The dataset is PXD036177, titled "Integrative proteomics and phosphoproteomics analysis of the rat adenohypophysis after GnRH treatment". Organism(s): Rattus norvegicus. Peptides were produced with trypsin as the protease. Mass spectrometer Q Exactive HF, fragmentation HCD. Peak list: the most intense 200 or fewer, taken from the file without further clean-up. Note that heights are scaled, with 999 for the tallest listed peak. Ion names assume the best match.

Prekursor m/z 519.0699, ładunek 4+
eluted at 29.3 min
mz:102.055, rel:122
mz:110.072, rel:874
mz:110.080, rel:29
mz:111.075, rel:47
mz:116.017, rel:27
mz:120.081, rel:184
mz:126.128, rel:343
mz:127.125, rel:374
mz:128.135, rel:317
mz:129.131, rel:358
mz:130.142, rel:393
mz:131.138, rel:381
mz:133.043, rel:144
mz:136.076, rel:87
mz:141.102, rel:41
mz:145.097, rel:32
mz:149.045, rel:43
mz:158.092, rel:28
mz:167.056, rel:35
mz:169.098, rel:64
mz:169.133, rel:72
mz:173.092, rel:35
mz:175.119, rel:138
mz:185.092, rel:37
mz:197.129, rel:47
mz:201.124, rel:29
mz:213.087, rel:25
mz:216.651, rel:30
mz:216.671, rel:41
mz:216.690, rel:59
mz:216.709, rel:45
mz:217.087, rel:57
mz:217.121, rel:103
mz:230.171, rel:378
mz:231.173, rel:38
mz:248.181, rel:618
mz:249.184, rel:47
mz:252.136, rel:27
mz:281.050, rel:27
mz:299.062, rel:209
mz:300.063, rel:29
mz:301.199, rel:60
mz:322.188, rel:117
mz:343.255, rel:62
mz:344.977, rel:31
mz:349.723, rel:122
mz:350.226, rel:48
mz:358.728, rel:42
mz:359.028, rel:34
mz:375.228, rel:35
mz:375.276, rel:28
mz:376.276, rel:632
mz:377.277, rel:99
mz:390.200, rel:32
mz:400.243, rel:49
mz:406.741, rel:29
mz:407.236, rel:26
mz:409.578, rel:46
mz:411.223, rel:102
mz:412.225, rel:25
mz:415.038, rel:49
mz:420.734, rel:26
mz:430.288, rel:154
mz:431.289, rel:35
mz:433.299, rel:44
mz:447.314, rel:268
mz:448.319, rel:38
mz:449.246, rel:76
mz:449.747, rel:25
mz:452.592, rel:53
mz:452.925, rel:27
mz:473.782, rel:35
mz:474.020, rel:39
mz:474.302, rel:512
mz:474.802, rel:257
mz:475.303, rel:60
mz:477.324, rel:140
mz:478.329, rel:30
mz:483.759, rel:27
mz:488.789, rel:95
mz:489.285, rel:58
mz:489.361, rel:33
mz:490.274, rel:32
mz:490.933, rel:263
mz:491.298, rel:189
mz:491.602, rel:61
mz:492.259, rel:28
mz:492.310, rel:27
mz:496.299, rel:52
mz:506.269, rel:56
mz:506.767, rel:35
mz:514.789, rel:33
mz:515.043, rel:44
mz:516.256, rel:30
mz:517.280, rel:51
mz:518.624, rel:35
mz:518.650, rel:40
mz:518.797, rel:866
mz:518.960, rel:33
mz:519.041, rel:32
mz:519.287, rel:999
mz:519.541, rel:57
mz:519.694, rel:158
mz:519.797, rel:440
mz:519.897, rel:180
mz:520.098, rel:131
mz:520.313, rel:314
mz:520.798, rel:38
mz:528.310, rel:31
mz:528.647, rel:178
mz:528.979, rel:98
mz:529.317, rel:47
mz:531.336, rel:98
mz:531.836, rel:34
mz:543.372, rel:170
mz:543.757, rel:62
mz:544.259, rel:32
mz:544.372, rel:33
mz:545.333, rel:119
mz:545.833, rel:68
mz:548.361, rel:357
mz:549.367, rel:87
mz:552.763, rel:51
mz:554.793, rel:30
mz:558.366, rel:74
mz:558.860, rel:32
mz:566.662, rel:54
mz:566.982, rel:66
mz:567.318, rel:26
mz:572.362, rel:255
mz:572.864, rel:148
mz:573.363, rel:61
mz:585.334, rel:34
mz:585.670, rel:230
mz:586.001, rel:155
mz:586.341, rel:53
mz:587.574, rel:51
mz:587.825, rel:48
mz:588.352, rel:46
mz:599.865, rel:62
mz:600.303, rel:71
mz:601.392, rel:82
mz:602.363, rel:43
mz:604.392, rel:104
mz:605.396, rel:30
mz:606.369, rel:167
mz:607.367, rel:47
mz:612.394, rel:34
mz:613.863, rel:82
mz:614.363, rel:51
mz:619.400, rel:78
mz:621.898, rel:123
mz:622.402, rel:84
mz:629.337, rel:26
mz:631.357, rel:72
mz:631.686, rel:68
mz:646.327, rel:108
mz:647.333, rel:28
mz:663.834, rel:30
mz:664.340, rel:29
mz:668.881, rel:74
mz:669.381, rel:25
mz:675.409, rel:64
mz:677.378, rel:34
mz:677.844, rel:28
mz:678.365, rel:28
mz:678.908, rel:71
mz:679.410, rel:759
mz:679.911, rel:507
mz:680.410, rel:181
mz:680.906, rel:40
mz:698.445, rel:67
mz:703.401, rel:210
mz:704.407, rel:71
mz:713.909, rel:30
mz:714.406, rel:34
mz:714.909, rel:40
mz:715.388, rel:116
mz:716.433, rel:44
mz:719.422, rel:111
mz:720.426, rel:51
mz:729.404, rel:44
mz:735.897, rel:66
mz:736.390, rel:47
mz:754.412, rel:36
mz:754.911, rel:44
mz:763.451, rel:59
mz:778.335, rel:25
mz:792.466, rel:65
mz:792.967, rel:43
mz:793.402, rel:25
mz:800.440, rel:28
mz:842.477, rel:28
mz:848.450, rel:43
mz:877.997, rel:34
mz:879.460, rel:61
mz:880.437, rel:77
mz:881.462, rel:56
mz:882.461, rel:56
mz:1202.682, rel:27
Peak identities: 126.128 is reporter ion, 127.125 is reporter ion, 128.135 is reporter ion, 129.131 is reporter ion, 130.142 is reporter ion, 131.138 is reporter ion, 230.171 is tag ion, 231.173 is tag ion isotope, 301.199 is y4-H2O++, 349.723 is y5-H2O++, 350.226 is y5-H2O++ isotope, 358.728 is y5++, 376.276 is y1, 377.277 is y1 isotope, 407.236 is y6-H2O++, 411.223 is PVVD internal, 412.225 is PVVD internal isotope, 430.288 is y2-NH3, 431.289 is y2-NH3 isotope, 447.314 is y2, 448.319 is y2 isotope, 474.302 is b5++, 474.802 is b5++ isotope, 475.303 is b5++ 2nd isotope, 531.336 is y3-NH3, 548.361 is y3, 549.367 is y3 isotope, 572.362 is b7++, 572.864 is b7++ isotope, 573.363 is b7++ 2nd isotope, 601.392 is y4-H2O, 619.400 is y4, 621.898 is b8++, 622.402 is b8++ isotope, 679.410 is b9++, 679.911 is b9++ isotope, 680.410 is b9++ 2nd isotope, 680.906 is b9++ 3rd isotope, 698.445 is y5-H2O, 719.422 is b10-NH3++, 763.451 is b11++
Candidate: [TMT6plex]-SSSVK[TMT6plex]PVVDPATAK[TMT6plex], 0.99
Chemical formula: C84[13C]12H164N19[15N]3O27 | Calculated mass: 2072.2450 Da | Precursor mass error: +2.7 ppm | Matched intensity: 38% | Backbone bonds with an ion: 8 of 13 | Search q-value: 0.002 | Neutral mass: 2072.250 Da | Residues the ladder does not order: S1-K5, P6-V7